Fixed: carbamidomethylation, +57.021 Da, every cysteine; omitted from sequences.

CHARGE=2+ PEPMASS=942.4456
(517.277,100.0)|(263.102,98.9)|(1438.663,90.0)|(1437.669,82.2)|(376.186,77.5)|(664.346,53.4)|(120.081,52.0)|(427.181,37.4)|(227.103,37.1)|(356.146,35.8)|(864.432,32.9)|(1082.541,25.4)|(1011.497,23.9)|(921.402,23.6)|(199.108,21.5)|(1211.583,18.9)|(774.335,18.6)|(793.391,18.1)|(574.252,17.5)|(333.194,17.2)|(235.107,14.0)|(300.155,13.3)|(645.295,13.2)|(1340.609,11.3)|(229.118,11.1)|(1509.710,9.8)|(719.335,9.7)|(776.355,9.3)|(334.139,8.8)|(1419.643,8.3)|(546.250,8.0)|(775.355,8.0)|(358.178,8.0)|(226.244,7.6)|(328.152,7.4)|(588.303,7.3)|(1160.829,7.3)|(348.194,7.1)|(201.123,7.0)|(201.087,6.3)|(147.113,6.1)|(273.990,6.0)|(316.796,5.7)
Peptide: FDLAPEEAFAEFPSWK (very strong)
Molecular formula: C91H122N18O26; Calculated monoisotopic mass: 1882.8778 Da; Precursor mass error: -0.6 ppm; Bond coverage: 13 of 15; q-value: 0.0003; Precursor neutral mass: 1882.877 Da
Assigned peaks: y1 (147.113), y2 (333.194), y4 (517.277), y5 (664.346), y6 (793.391), y7 (864.432), y8 (1011.497), y9 (1082.541), y10 (1211.583), y11 (1340.609), y12 (1437.669), y12(2+) (719.335), b2 (263.102), b3 (376.186), y6-NH3 (776.355), y12-H2O (1419.643), b3-H2O (358.178), a2 (235.107), a3 (348.194), int. PE-CO (199.108), int. EA (201.087), int. DL-CO (201.123), int. PE (227.103), int. DL (229.118), int. DLA (300.155), int. PEE (356.146), int. APEE (427.181), int. PEEAF (574.252), immonium F (120.081), y12 isotope (1438.663)

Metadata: Digestion protease: trypsin. Data were collected with HCD fragmentation on Q Exactive HF.